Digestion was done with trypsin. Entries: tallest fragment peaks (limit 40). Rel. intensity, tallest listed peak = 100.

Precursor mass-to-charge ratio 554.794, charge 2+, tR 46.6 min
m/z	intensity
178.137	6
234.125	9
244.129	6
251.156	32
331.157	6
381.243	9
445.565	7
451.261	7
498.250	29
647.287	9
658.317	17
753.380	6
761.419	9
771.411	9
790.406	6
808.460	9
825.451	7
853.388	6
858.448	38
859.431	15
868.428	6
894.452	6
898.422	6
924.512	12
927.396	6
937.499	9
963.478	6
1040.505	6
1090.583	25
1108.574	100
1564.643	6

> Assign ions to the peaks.
244.13 = y2-NH3, 331.16 = y3-NH3, 451.26 = b4, 498.25 = y8^2, 658.32 = y5, 753.38 = y6-H2O, 771.41 = y6, 858.45 = y7, 1108.57 = parent

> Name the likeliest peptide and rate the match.
1. LHSLYFSNK, probability 99%

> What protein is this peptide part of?
ATP-binding cassette sub-family D member 4 (D915_008838, A0A4E0R2E0), residues 119 to 127.